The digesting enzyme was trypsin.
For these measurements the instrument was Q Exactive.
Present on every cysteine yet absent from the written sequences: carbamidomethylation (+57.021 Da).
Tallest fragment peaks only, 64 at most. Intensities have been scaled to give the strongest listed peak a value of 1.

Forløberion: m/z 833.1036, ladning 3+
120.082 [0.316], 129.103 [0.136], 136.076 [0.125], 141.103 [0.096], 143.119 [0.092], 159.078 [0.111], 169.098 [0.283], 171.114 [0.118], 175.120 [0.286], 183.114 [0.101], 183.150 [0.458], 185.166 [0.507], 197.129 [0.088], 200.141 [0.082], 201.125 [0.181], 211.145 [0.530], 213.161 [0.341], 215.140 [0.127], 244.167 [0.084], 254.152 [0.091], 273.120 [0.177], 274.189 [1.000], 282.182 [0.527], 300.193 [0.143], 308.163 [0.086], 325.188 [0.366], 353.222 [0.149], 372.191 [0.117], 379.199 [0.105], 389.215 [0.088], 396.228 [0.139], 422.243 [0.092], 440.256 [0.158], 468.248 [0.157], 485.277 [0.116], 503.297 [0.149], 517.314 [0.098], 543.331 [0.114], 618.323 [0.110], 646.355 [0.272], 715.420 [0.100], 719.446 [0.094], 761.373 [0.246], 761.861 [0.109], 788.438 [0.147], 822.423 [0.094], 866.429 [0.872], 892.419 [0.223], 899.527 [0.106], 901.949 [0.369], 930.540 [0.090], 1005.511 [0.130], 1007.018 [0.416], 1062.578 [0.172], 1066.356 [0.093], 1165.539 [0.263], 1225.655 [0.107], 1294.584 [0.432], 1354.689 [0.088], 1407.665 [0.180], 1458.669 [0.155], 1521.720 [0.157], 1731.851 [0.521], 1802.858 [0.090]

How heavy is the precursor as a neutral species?
Multiplying (m/z − 1.00728) by 3 gives a neutral mass of 2496.289 Da.

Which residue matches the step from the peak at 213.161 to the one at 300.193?
That is a gap of 87.032, so it matches serine (S) (residue mass 87.032).

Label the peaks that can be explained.
175.120	y1
274.189	y2
389.215	y3
517.314	y4
646.355	y5
892.419	y7
1005.511	y8
1165.539	y9
1294.584	y10
1407.665	y11
1521.720	y12
1731.851	y14
866.429	y14^2
901.949	y15^2
1007.018	y17^2
213.161	b2
300.193	b3
485.277	b5
372.191	y3-17
282.182	b3-18
353.222	b4-18
468.248	b5-17
185.166	a2
141.103	internal AP-28
159.078	internal SA
169.098	internal AP
183.114	internal LS-18
183.150	internal PL-28
201.125	internal LS
211.145	internal PL
273.120	internal SAN
325.188	internal NPL
396.228	internal ANPL

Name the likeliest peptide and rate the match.
* VLSANPLAPLNIECLMDEKDVR - confident, 99%